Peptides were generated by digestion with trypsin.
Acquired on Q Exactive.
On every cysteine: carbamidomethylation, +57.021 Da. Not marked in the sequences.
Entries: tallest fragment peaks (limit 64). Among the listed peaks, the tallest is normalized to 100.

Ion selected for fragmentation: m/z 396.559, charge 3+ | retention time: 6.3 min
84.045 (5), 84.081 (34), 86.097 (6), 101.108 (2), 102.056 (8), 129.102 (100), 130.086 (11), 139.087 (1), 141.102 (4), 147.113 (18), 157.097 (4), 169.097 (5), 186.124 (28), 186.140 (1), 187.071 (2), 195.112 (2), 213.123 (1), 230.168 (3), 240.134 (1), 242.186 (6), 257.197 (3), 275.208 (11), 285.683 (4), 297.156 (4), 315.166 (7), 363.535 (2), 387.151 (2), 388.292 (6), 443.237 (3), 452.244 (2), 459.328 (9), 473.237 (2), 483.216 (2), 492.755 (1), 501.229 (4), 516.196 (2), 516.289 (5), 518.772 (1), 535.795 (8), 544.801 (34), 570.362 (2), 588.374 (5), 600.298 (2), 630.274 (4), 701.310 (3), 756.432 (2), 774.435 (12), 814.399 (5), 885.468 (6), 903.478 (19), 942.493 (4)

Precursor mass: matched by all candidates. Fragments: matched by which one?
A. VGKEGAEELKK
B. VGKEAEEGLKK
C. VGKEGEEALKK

(C)
b and y ion matches: 9 for A, 9 for B and 13 for C.

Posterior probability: 0.99
Ion assignments:
imm E-H2O	84.05
imm K-NH3	84.08
imm L/I	86.10
imm K	101.11
imm E	102.06
a2	129.10
y1-NH3	130.09
b2-H2O	139.09
y1	147.11
b2	157.10
int GK	186.12
int EG	187.07
y4^2	230.17
int LK	242.19
a3	257.20
y2	275.21
y5-H2O^2	285.68
int GKE-H2O	297.16
int GKE	315.17
y10^3	363.54
int GEEA	387.15
y3	388.29
y8-H2O^2	443.24
y8^2	452.24
y4	459.33
y9^2	516.29
y10-H2O^2	535.80
y10^2	544.80
y5-H2O	570.36
y5	588.37
b6	600.30
y7-H2O	756.43
y7	774.44
y8-H2O	885.47
y8	903.48